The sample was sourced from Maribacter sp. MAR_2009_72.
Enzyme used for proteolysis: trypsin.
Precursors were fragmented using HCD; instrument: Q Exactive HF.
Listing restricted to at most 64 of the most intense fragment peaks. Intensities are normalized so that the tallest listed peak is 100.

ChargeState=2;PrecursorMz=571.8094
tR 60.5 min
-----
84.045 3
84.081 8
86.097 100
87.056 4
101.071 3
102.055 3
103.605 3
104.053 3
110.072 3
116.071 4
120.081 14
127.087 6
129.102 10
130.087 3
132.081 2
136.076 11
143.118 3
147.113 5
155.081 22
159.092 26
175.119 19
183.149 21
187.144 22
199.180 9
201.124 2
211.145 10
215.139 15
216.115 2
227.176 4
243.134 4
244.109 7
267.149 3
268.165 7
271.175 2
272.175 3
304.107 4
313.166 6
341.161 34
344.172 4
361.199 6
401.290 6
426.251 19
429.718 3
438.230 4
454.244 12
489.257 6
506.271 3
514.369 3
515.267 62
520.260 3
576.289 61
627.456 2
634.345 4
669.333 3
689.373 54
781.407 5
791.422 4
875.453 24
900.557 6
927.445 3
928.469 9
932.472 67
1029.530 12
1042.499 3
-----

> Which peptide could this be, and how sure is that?
  LPGWISQWR, probability 99%

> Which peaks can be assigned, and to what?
{"86.097": "imm. L/I", "932.472": "y7", "515.267": "y8²⁺", "576.289": "y4", "689.373": "y5", "341.161": "PGW internal", "159.092": "imm. W", "875.453": "y6", "155.081": "PG internal", "183.149": "a2", "426.251": "a4", "175.119": "y1", "454.244": "b4", "1029.530": "y8", "211.145": "b2", "244.109": "GW internal", "268.165": "b3", "361.199": "y2", "489.257": "y3", "127.087": "PG-CO internal", "344.172": "y2-NH3", "438.230": "y6²⁺", "429.718": "y6-NH3²⁺", "101.071": "imm. Q", "669.333": "PGWISQ internal", "84.045": "imm. Q-NH3", "201.124": "IS internal", "216.115": "GW-CO internal"}

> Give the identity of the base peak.
Peak at m/z 86.097, assigned imm. L/I: the immonium ion of leucine or isoleucine.

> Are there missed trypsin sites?
Missed cleavages: none.

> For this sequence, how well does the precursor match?
The calculated m/z is 571.8089, so the error is +0.9 ppm.

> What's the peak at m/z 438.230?
That peak, m/z 438.230, is y6²⁺: the last 6 residues (WISQWR), charge 2+.